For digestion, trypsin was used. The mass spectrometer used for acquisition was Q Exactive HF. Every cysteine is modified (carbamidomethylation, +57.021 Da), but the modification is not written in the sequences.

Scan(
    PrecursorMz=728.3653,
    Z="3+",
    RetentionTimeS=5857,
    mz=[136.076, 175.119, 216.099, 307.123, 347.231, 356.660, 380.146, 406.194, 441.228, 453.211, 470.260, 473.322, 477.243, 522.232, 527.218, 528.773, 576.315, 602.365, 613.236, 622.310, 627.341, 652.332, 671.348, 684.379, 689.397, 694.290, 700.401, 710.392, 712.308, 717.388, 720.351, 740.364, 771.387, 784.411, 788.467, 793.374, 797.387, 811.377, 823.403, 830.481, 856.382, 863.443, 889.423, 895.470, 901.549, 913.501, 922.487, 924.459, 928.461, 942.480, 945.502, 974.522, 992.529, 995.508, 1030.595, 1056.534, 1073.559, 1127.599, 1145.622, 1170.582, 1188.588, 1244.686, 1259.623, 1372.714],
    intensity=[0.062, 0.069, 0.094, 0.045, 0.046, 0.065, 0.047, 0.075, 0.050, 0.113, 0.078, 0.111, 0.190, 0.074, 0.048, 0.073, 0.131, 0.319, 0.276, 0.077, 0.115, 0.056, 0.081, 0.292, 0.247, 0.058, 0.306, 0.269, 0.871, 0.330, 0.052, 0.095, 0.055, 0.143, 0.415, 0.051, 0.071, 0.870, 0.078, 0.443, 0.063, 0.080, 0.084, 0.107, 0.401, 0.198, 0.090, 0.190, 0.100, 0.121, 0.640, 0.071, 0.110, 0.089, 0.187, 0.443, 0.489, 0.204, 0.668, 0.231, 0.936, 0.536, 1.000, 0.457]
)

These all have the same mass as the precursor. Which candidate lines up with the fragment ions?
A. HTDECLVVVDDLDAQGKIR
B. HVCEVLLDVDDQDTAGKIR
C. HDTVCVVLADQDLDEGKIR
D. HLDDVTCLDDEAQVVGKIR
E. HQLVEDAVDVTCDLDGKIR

C = HDTVCVVLADQDLDEGKIR.

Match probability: 99%
Marked peaks: {"y_1": 175.119, "b_5++": 307.123, "b_6++": 356.660, "b_7++": 406.194, "b_4": 453.211, "y_4": 473.322, "y_9-NH3++": 528.773, "y_5": 602.365, "b_5": 613.236, "b_6-H2O": 694.290, "b_6": 712.308, "y_6": 717.388, "b_7-H2O": 793.374, "b_7": 811.377, "y_7": 830.481, "b_8": 924.459, "y_8-NH3": 928.461, "y_8": 945.502, "b_9": 995.508, "y_9-NH3": 1056.534, "y_9": 1073.559, "y_10-H2O": 1170.582, "y_10": 1188.588, "y_11": 1259.623, "y_12": 1372.714}